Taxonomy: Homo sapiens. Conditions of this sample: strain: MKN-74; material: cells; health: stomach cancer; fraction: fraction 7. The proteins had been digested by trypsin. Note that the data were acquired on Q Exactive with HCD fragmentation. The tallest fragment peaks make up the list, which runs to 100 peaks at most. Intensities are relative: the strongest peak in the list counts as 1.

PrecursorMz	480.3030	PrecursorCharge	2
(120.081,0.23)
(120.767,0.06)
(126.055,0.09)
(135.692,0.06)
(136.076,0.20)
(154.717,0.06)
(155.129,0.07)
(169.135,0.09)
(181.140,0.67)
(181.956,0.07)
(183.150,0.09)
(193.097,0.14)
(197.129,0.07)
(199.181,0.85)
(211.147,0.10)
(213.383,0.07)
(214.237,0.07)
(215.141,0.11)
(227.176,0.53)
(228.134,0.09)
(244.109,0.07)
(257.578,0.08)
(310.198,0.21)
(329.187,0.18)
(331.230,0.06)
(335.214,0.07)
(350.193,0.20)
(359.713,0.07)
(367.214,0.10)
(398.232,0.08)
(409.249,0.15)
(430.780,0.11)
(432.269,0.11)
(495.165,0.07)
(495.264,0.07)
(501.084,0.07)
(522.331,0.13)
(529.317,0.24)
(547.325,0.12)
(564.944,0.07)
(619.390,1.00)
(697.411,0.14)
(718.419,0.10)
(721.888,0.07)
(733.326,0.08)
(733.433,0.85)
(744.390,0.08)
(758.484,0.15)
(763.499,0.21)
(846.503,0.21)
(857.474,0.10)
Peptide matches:
1. ILNPLLDR(+6.02) (prob. 99%)
Modifications: a heavy SILAC label on R8
Elemental formula: C37[13C]6H76N12O12
Mass error: +0.8 ppm
Explained intensity: 53%
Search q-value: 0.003
Source protein: Plakophilin-3 (PKP3, Q9Y446)
Protein positions: 656-663
Residues whose order the peaks leave open: L6-D7
Ion assignments: 181.140 -> y1 | 409.249 -> y3 | 522.331 -> y4 | 619.390 -> y5 | 310.198 -> y5^2 | 733.433 -> y6 | 367.214 -> y6^2 | 846.503 -> y7 | 227.176 -> b2 | 199.181 -> a2 | 228.134 -> internal-LN